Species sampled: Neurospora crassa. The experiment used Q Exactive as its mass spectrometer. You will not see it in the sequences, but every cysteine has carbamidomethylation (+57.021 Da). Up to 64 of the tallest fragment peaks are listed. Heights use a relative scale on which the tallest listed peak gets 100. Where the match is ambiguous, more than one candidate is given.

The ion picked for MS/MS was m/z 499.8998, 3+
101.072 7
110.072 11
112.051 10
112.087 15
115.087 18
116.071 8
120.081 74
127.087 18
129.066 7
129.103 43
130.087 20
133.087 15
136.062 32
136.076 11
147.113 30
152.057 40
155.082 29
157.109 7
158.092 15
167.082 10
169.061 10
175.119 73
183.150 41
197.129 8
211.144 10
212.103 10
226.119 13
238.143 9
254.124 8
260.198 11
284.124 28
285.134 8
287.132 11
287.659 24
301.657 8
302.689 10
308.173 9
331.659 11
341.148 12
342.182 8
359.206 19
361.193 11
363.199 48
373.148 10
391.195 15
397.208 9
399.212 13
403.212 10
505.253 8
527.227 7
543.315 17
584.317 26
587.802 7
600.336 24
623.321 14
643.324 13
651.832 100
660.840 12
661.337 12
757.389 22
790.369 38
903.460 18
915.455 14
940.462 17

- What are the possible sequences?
  PGANRFPS[Phospho]LDSTR
Confidence in the match: near certain

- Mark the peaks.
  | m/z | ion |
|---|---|
| 112.087 | imm R-NH3 |
| 120.081 | imm F |
| 127.087 | a2 |
| 155.082 | b2 |
| 157.109 | y1-H2O |
| 158.092 | y1-NH3 |
| 175.119 | y1 |
| 226.119 | b3 |
| 363.199 | y3 |
| 399.212 | internal GANR |
| 587.802 | y10-H3PO4 2+ |
| 623.321 | y11-H3PO4 2+ |
| 651.832 | y12-H3PO4 2+ |
| 757.389 | y7-H3PO4 |

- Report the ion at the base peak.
  That peak, m/z 651.832, is y12-H3PO4 2+: the last 12 residues (GANRFPSLDSTR), charge 2+ after loss of phosphoric acid.

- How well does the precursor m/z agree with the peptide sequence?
  The calculated m/z equals 499.8997; accordingly, the error equals +0.2 ppm.

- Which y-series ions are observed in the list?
  y1 and y3.